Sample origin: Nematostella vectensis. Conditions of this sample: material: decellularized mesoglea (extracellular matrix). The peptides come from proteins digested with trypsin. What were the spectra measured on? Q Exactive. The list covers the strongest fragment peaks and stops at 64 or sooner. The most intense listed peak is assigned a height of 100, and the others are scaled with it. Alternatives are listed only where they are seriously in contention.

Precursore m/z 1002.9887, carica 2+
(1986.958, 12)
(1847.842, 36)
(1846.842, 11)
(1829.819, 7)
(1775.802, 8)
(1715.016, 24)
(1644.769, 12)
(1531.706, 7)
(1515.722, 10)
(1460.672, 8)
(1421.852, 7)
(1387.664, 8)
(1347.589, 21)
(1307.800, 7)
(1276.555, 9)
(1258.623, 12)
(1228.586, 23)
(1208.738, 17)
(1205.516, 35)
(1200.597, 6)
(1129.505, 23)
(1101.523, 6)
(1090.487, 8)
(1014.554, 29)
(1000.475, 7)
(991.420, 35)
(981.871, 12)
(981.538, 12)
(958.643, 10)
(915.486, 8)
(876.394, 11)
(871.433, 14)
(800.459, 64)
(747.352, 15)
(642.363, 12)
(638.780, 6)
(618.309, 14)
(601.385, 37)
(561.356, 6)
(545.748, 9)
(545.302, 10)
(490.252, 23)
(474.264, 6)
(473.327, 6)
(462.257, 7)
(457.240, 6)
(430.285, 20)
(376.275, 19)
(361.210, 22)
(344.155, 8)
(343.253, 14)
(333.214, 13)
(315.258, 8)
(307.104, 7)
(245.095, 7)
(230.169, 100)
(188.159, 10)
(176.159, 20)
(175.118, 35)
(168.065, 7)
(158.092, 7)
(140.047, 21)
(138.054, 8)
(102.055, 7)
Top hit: [+229.1629]-MEQEEDVDAAIALGER
Conf.: confident, 99%
Mods: a TMT 6/10/11-plex tag on the N-terminus
Mass error: -2.2 ppm
Matched intensity: 53%
Bond coverage: 13 of 15
From protein: AP-3 complex subunit delta (NEMVEDRAFT_v1g114271, A7SDJ0)
Measured neutral mass: 2003.963 Da
Stretches of unproven order: L13-E15
Assignments: {"y1": 175.12, "y4": 474.26, "y5": 545.30, "y8": 800.46, "y9": 915.49, "y10": 1014.55, "y12": 1258.62, "y13": 1387.66, "y14": 1515.72, "b1": 361.21, "b2": 490.25, "b3": 618.31, "b4": 747.35, "b5": 876.39, "b6": 991.42, "b7": 1090.49, "b8": 1205.52, "b9": 1276.56, "b10": 1347.59, "b11": 1460.67, "b12": 1531.71, "y1-NH3": 158.09, "y3-NH3": 344.16, "y4-NH3": 457.24, "a1": 333.21, "a2": 462.26, "immonium E": 102.06, "whole tag": 230.17}